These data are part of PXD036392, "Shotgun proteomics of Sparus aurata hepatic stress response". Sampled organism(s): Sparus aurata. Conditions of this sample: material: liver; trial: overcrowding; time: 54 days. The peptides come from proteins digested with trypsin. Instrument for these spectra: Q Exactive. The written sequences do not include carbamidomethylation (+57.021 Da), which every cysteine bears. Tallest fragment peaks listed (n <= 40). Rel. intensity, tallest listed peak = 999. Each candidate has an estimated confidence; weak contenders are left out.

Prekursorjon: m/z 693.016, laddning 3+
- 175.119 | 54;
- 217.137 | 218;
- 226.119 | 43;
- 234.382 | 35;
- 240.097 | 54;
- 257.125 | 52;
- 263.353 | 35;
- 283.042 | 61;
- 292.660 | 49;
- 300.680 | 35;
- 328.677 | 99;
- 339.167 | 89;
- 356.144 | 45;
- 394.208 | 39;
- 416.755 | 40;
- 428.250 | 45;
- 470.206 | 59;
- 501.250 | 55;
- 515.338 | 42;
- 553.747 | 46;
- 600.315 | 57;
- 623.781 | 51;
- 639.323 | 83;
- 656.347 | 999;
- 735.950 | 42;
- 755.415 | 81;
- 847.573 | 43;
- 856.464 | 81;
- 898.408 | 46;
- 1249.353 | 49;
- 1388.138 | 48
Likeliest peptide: MIQQVMVYNNTVPQQQR
Assignment confidence: highly likely
Elemental formula: C88H145N27O27S2 | Calculated mass: 2076.0245 Da | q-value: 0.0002 | Protein match: Ketohexokinase (KHK, A0A671UQB6) | Organism: Sparus aurata | Observed mass: 2076.026 Da
Annotation:
175.119,y1
217.137,a2
226.119,int PQ
257.125,int QQ
328.677,y5^2+
501.250,b4
600.315,b5
639.323,y5-17
656.347,y5
755.415,y6
856.464,y7